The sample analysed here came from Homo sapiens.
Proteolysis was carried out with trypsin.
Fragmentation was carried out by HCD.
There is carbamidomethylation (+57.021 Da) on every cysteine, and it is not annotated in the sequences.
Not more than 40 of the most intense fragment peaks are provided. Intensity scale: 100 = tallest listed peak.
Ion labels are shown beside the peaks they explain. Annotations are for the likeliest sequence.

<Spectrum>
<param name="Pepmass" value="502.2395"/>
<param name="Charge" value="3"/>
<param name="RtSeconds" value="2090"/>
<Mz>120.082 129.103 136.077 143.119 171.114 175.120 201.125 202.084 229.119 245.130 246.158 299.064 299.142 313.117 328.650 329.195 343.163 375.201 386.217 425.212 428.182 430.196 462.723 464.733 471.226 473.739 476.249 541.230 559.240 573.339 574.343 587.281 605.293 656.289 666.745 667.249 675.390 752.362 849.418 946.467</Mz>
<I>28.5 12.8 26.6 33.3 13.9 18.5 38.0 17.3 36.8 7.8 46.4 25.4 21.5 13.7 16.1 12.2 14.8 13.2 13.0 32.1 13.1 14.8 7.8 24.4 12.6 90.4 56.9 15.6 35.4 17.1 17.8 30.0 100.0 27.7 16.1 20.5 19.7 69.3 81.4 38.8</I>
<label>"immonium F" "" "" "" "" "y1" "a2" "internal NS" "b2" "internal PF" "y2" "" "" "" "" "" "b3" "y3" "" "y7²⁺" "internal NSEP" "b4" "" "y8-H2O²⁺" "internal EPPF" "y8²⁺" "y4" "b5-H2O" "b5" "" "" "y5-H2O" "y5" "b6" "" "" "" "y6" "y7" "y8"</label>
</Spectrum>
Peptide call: VENSEPPFETEAR - confident, 99%
Modified residues: none; Molecular formula: C64H97N17O25; Bonds covered: 11 of 12; Source protein: XK-related protein 2 (XKRX, Q6PP77); Protein positions: 433-445; Species: Homo sapiens; Residues whose order the peaks leave open: V1-E2